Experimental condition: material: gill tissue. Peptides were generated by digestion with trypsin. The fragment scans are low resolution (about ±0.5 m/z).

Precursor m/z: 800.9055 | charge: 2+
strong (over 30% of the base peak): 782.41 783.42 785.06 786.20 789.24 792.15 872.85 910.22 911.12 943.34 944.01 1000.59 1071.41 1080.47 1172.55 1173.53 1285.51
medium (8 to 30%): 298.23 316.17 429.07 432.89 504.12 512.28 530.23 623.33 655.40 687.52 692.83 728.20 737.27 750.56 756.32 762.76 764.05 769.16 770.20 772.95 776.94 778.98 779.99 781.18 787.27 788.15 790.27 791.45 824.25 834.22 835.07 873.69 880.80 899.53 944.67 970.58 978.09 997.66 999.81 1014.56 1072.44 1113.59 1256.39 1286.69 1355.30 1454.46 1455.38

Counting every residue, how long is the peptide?
14 residues long.

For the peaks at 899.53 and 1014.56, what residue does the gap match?
With a residue mass of 115.03, aspartate (D) matches the gap of 115.03.

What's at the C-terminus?
Lysine (K).

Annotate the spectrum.
623.33 [y5], 786.20 [y6 +Y], 899.53 [y7 +I], 1014.56 [y8 +D], 1071.41 [y9 +G], 1172.55 [y10 +T], 1285.51 [y11 +I], 692.83 [y12++ +V], 316.17 [b3 +DTV], 429.07 [b4 +I], 530.23 [b5 +T], 1256.39 [b11], 1454.46 [b13 +VV], 298.23 [b3-H2O], 512.28 [b5-H2O], 792.15 [p-H2O++], 787.27 [y6 13C], 1072.44 [y9 13C], 1173.53 [y10 13C], 1286.69 [y11 13C], 1455.38 [b13 13C]

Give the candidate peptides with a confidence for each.
* DTVITGDIYDYVVK, 99%

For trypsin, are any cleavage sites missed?
None were missed.